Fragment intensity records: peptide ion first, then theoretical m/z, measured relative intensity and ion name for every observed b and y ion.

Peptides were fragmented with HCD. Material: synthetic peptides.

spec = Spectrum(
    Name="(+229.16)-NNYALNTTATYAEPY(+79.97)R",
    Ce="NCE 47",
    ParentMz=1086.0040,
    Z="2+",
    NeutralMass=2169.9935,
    moz=np.array([175.119, 344.213, 418.149, 458.256, 515.201, 621.319, 692.357, 715.281, 805.441, 878.344, 919.484, 979.392]),
    intensity=np.array([67, 87, 4, 100, 58, 65, 59, 7, 22, 4, 10, 3]),
    label=["y1", "b1", "y2", "b2", "y3", "b3", "b4", "y5", "b5", "y6", "b6", "y7"]
)

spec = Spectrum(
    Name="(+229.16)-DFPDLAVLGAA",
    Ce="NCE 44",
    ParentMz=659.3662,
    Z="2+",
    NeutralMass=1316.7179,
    moz=np.array([161.092, 218.114, 345.197, 492.266, 589.318, 704.345, 817.429, 888.466, 987.535]),
    intensity=np.array([7, 3, 14, 25, 2, 100, 50, 62, 9]),
    label=["y2", "y3", "b1", "b2", "b3", "b4", "b5", "b6", "b7"]
)

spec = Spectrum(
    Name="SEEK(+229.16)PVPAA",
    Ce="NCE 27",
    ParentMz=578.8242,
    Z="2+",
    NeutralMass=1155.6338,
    moz=np.array([161.092, 217.082, 258.145, 346.124, 352.195, 400.721, 450.255, 454.266, 470.787, 498.782, 534.300, 703.382, 800.435, 811.524, 899.504, 940.567]),
    intensity=np.array([1, 3, 100, 1, 3, 10, 23, 8, 1, 6, 15, 23, 2, 1, 82, 1]),
    label=["y2", "b2", "y3", "b3", "b4^2+", "b5^2+", "b6^2+", "y5", "y7^2+", "b7^2+", "b8^2+", "b4", "b5", "y6", "b6", "y7"]
)

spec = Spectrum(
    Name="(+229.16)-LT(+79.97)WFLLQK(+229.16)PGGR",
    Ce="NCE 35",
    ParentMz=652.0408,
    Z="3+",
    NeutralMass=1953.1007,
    moz=np.array([175.119, 343.254, 372.240, 386.215, 436.269, 492.811, 524.268, 549.353, 622.887, 710.348, 715.927, 743.473, 784.954, 857.416, 871.531, 890.502, 970.500, 984.615, 1083.584]),
    intensity=np.array([8, 19, 7, 36, 9, 16, 14, 14, 27, 3, 100, 6, 20, 9, 7, 5, 5, 5, 3]),
    label=["y1", "b1", "y5^2+", "y4", "y6^2+", "y7^2+", "b2", "y8^2+", "y9^2+", "b3", "y10^2+", "y5", "b8^2+", "b4", "y6", "b11^2+", "b5", "y7", "b6"]
)

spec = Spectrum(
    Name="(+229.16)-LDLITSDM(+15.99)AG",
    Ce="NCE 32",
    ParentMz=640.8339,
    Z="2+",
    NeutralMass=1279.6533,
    moz=np.array([147.076, 294.112, 343.254, 409.139, 458.281, 496.171, 571.365, 597.218, 684.449, 785.497, 872.529, 987.556, 1134.591]),
    intensity=np.array([8, 15, 3, 3, 18, 2, 39, 2, 100, 39, 10, 47, 4]),
    label=["y2", "y3", "b1", "y4", "b2", "y5", "b3", "y6", "b4", "b5", "b6", "b7", "b8"]
)

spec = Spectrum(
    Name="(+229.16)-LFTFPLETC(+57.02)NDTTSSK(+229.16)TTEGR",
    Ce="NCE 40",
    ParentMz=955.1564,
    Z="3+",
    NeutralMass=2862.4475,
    moz=np.array([175.119, 232.140, 343.254, 361.183, 462.231, 490.323, 504.288, 547.804, 563.278, 591.370, 648.852, 738.439, 763.386, 835.492, 843.402, 893.926, 948.576, 958.447, 1007.568, 1063.515, 1077.618, 1094.600, 1137.049, 1195.648, 1296.696, 1345.175, 1411.723, 1525.766, 1685.796, 1786.844]),
    intensity=np.array([36, 45, 94, 7, 10, 69, 3, 4, 12, 94, 36, 100, 5, 7, 4, 11, 17, 7, 9, 14, 21, 14, 3, 12, 23, 4, 5, 7, 4, 4]),
    label=["y1", "y2", "b1", "y3", "y4", "b2", "y7^2+", "y8^2+", "y5", "b3", "y10^2+", "b4", "y12^2+", "b5", "y13^2+", "y14^2+", "b6", "y15^2+", "y7", "y17^2+", "b7", "y8", "y18^2+", "y9", "y10", "b20^2+", "y11", "y12", "y13", "y14"]
)

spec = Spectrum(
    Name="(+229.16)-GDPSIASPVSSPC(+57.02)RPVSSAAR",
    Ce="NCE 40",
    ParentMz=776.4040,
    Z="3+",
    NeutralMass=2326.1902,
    moz=np.array([175.119, 246.156, 287.192, 317.193, 402.219, 404.225, 491.257, 499.271, 550.785, 586.303, 590.326, 687.378, 699.387, 735.878, 770.425, 779.394, 814.912, 843.480, 857.457, 871.454, 914.970, 963.497, 1041.528, 1077.047, 1140.610]),
    intensity=np.array([49, 3, 12, 5, 100, 4, 6, 4, 5, 42, 3, 31, 27, 8, 24, 5, 6, 2, 19, 3, 3, 49, 4, 3, 3]),
    label=["y1", "y2", "b1", "y3", "b2", "y4", "y5", "b3", "y10^2+", "b4", "y6", "y7", "b5", "y14^2+", "b6", "y15^2+", "y16^2+", "y8", "b7", "y17^2+", "y18^2+", "y19^2+", "b19^2+", "b20^2+", "b10"]
)

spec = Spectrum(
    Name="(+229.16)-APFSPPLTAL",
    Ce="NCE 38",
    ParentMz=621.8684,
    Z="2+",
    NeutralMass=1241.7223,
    moz=np.array([132.102, 203.139, 301.207, 304.187, 398.260, 514.324, 545.328, 611.376, 632.361, 729.413, 939.550, 1040.598]),
    intensity=np.array([8, 10, 30, 3, 3, 2, 21, 9, 100, 1, 6, 1]),
    label=["y1", "y2", "b1", "y3", "b2", "y5", "b3", "y6", "b4", "b5", "b7", "b8"]
)

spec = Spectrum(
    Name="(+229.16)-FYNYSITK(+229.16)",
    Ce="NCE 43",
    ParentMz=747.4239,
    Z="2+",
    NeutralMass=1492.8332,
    moz=np.array([376.276, 377.239, 477.323, 540.302, 590.407, 654.345, 677.440, 817.408, 840.503, 904.440, 954.546, 1017.524, 1117.609, 1118.572]),
    intensity=np.array([55, 100, 61, 39, 20, 56, 29, 27, 13, 31, 9, 7, 9, 7]),
    label=["y1", "b1", "y2", "b2", "y3", "b3", "y4", "b4", "y5", "b5", "y6", "b6", "y7", "b7"]
)

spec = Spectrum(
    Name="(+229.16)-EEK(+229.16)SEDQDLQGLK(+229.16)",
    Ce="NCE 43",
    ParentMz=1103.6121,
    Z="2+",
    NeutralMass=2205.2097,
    moz=np.array([359.213, 376.276, 488.255, 489.360, 546.381, 588.811, 652.840, 674.440, 710.354, 766.896, 787.524, 830.925, 845.513, 859.436, 902.551, 1030.609, 1061.588, 1145.636, 1176.615, 1304.673, 1419.700]),
    intensity=np.array([39, 100, 31, 21, 56, 19, 3, 18, 41, 6, 30, 5, 18, 3, 6, 8, 9, 3, 32, 4, 22]),
    label=["b1", "y1", "b2", "y2", "y3", "b6^2+", "b7^2+", "y4", "b8^2+", "b9^2+", "y5", "b10^2+", "b3", "b11^2+", "y6", "y7", "b5", "y8", "b6", "b7", "b8"]
)